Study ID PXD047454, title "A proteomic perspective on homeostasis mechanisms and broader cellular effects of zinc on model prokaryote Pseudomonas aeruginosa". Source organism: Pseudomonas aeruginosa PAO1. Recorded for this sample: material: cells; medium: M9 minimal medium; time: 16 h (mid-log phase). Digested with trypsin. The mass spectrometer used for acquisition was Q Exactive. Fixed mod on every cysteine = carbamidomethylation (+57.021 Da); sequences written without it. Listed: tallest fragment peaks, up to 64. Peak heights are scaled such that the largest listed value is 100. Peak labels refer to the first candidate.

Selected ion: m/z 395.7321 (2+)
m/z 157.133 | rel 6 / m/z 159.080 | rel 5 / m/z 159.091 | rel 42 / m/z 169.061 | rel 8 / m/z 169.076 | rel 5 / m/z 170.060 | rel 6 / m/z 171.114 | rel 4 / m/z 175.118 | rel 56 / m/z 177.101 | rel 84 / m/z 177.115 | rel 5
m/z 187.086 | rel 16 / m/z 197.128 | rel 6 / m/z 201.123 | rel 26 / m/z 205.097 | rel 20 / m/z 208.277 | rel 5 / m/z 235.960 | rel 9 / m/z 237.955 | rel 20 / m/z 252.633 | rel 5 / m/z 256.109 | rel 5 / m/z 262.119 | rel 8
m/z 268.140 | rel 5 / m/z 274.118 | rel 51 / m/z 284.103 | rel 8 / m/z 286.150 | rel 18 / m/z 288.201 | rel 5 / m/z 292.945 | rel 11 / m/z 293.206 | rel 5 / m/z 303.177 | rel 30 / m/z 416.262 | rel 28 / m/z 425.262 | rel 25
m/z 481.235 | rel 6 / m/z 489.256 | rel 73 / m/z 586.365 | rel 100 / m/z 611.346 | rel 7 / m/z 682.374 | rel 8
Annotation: 171.114 int. GL; 175.118 y1; 177.101 a2; 187.086 b2-H2O; 205.097 b2; 262.119 b3; 286.150 y2-NH3; 303.177 y2; 416.262 y3; 586.365 y5
Peptide call: GFGLLQR
Assignment confidence: almost certain, 98%
Next best: nothing close
Mods: none | Molecular formula: C36H59N11O9 | Precursor error: -0.1 ppm | Intensity explained: 51% | Backbone bonds with an ion: 5 of 6 | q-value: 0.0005 | Protein's organism: Pseudomonas aeruginosa | Observed mass: 789.450 Da | Order not fixed by the main ion series: G1-F2